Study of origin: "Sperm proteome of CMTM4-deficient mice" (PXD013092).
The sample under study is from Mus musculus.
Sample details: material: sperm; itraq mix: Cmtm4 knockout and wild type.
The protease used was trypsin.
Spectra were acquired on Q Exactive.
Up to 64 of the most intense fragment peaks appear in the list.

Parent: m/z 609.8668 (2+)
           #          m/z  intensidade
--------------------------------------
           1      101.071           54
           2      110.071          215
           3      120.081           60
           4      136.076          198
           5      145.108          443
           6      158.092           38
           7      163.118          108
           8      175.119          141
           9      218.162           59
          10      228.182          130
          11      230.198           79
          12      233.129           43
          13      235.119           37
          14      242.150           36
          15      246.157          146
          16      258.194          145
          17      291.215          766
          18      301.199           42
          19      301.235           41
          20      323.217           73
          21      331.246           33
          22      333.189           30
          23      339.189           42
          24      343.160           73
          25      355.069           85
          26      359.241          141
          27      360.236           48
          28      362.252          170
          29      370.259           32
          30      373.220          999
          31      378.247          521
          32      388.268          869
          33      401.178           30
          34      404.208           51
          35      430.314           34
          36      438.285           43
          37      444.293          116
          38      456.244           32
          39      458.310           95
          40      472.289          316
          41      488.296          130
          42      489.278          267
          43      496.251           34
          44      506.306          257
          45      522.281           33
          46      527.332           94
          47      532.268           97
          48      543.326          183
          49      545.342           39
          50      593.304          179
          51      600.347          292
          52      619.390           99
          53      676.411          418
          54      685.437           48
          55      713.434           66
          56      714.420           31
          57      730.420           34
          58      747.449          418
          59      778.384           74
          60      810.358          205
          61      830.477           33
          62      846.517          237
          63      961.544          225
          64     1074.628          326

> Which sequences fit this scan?
[iTRAQ4plex]-LDVAGIQSK[iTRAQ4plex]
Certainty: confident, 99%
Alternative assignments: none found

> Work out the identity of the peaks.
{"373.22": "b2", "291.22": "y1", "378.25": "y2", "145.11": "intact tag", "676.41": "y5", "747.45": "y6", "472.29": "b3", "600.35": "b5", "489.28": "y3-NH3", "506.31": "y3", "846.52": "y7", "961.54": "y8", "543.33": "b4", "258.19": "b1", "488.30": "y3-H2O", "444.29": "a3", "619.39": "y4", "230.20": "a1", "343.16": "internal DVAG", "713.43": "b6", "101.07": "Imm-Q", "685.44": "a6", "360.24": "y2-H2O", "242.15": "internal IQ", "730.42": "y6-NH3"}

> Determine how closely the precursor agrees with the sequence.
The expected m/z is 609.8684, making the error -2.7 ppm.